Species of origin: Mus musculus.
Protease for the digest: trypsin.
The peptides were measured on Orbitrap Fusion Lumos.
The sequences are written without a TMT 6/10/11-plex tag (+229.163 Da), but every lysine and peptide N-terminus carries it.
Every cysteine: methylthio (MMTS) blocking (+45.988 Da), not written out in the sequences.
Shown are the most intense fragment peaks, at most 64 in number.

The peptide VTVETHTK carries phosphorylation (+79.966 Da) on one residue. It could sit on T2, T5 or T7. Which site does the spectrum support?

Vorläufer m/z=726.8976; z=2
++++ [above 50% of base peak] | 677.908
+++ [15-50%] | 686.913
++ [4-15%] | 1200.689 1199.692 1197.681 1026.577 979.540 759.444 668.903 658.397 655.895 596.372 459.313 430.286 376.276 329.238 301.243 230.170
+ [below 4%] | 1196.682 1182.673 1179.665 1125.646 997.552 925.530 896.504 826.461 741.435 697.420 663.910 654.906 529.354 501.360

T7 is the modified position, so the peptide reads VTVETHT[+79.9663]K. Checked against b5 at 759.444 and b6 at 896.504: T7 fits, no fit for T5. b2 at 430.286, b4 at 658.397 and b5 at 759.444 can be matched with the modification on T7, but not with it on T2.

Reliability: 99%
Peak labels: 376.276 is y1, 329.238 is b1, 430.286 is b2, 529.354 is b3, 658.397 is b4, 759.444 is b5, 896.504 is b6, 459.313 is y2-H3PO4, 596.372 is y3-H3PO4, 697.420 is y4-H3PO4, 826.461 is y5-H3PO4, 925.530 is y6-H3PO4, 1026.577 is y7-H3PO4, 741.435 is b5-H2O, 979.540 is b7-H3PO4, 301.243 is a1, 501.360 is a3, 677.908 is parent-H3PO4++, 230.170 is intact tag